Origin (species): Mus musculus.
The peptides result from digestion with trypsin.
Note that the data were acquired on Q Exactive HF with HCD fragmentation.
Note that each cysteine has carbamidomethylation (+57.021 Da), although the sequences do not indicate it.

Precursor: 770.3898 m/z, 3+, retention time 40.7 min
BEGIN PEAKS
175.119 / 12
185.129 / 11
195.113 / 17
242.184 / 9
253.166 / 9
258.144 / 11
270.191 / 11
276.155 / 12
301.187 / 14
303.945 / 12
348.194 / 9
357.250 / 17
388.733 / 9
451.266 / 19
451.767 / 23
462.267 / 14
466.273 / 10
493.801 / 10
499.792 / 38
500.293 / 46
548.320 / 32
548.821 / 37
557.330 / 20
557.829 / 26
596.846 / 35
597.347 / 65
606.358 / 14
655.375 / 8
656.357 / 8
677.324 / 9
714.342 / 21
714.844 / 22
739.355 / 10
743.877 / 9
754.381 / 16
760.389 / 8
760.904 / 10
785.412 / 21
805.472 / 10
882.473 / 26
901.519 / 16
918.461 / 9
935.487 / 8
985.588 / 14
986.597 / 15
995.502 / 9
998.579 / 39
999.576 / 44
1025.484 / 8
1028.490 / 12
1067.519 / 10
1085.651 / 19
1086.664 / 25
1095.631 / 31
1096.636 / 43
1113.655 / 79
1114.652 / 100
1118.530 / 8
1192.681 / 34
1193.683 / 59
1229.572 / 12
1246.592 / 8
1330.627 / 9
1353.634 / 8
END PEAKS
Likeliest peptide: LRPGSGGEKPPDEAPFTYQLK with a sodium ion in place of a proton (+21.982 Da) (unlocalised)
Assignment confidence: 0.40
Fragment ions:
1330.627,y11
714.342,y12^2
270.191,b2
754.381,b8
882.473,b9
1025.484,b19^2
242.184,y2-H2O
253.166,b2-NH3
175.119,b3-H2O^2
714.844,y12^2+i